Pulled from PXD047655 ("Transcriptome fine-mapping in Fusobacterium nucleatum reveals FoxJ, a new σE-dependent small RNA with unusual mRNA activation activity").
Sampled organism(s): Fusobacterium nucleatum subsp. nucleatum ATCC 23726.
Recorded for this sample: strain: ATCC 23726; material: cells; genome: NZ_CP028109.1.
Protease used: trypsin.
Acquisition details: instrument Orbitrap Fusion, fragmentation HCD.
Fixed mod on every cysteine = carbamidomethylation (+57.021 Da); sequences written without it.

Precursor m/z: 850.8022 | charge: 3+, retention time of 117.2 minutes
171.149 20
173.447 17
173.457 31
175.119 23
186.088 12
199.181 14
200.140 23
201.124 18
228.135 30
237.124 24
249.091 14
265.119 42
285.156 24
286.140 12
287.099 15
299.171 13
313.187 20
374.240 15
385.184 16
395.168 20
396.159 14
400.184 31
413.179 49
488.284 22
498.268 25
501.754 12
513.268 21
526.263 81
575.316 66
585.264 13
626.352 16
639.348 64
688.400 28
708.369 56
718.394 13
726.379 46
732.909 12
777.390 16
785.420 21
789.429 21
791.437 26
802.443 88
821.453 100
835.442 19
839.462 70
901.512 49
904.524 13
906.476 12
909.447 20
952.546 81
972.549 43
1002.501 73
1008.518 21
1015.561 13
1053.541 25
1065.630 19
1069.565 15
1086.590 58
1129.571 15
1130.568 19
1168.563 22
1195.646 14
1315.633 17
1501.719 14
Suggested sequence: STSHIISIIIGDNLNAVNLSNNLK (0.99)
Theoretical neutral mass: 2549.3813 Da; Bond coverage: 15 of 23; Observed mass: 2549.385 Da
Explained peaks: 374.240: y3 | 488.284: y4 | 575.316: y5 | 688.400: y6 | 802.443: y7 | 901.512: y8 | 972.549: y9 | 1086.590: y10 | 413.179: b4 | 526.263: b5 | 639.348: b6 | 726.379: b7 | 839.462: b8 | 952.546: b9 | 1065.630: b10 | 732.909: b14++ | 785.420: y7-NH3 | 1069.565: y10-NH3 | 395.168: b4-H2O | 708.369: b7-H2O | 821.453: b8-H2O | 385.184: a4 | 498.268: a5 | 186.088: internal NA | 200.140: internal NL-CO | 201.124: internal IS | 228.135: internal NL | 285.156: internal NAV | 286.140: internal IGD | 287.099: internal GDN | 299.171: internal LNA | 400.184: internal IGDN
Probably mixed in: GIHPEFDLVVFEDM[+15.9949]AGNQFLTR, 3+, precursor 851.08. Ions: 175.119: y1 | 835.442: y7 | 906.476: y8 | 909.447: b8 | 1008.518: b9